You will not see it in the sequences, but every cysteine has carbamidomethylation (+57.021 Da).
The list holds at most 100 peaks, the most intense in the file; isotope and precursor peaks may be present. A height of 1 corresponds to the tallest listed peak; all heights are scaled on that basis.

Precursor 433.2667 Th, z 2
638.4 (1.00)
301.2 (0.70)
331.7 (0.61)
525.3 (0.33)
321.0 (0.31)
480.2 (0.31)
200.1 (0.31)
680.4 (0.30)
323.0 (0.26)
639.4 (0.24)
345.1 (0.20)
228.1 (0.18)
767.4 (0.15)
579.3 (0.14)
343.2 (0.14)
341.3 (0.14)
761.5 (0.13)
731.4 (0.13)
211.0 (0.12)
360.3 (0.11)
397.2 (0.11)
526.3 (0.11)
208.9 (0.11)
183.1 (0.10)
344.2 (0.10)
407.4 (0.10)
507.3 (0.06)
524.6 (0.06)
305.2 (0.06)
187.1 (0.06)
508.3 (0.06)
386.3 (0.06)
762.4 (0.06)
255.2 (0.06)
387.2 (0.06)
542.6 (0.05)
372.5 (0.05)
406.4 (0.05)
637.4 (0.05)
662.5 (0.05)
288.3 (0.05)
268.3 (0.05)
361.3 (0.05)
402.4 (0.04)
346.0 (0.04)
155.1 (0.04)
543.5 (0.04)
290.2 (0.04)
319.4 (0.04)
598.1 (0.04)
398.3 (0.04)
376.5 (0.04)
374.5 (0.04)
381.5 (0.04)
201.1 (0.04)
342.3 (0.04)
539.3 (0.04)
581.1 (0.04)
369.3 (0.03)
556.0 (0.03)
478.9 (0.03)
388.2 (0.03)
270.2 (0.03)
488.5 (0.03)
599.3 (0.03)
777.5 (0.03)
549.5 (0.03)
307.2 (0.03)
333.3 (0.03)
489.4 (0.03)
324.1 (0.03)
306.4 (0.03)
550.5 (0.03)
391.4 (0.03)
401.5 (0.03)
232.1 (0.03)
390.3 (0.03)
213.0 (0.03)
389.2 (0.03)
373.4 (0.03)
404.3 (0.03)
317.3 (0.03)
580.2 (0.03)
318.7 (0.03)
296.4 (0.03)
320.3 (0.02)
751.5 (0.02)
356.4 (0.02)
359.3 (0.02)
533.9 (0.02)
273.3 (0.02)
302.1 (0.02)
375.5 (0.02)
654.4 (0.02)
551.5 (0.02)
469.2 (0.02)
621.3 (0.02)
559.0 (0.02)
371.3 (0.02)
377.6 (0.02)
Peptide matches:
* NLLQELK(+8), 0.99
PTMs: a heavy SILAC label on K7 | Calculated monoisotopic mass: 864.5160 Da | Precursor mass error: +3.3 ppm | Share of listed intensity explained: 30% | Bond coverage: 5 of 6 | Source protein: Structural maintenance of chromosomes protein 4 (SMC4, Q9NTJ3) | Species: Homo sapiens | Residues the ladder does not order: E5-L6
Peak annotations:
y1	155.1
a2	200.1
b2-NH3	211.0
b2	228.1
b3	341.3
y3	397.2
y3 isotope	398.3
b4	469.2
y4-H2O	507.3
y4	525.3
y4 isotope	526.3
y5-NH3	621.3
y5	638.4
y5 isotope	639.4
y6	751.5

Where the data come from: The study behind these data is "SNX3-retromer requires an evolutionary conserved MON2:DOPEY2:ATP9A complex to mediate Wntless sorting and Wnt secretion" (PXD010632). This sample is of Homo sapiens origin. Recorded for this sample: strain: RPE-1; material: cell lysate; extract: GFP nanotrap immunoprecipitation; silac channels: GFP (light), GFP-SNX3 (medium), GFP-SNX12 (heavy). Digested with trypsin. The instrument in this experiment was LTQ Orbitrap Velos; ions were fragmented by CID. Low-resolution MS/MS; allow 0.5 m/z on fragment masses.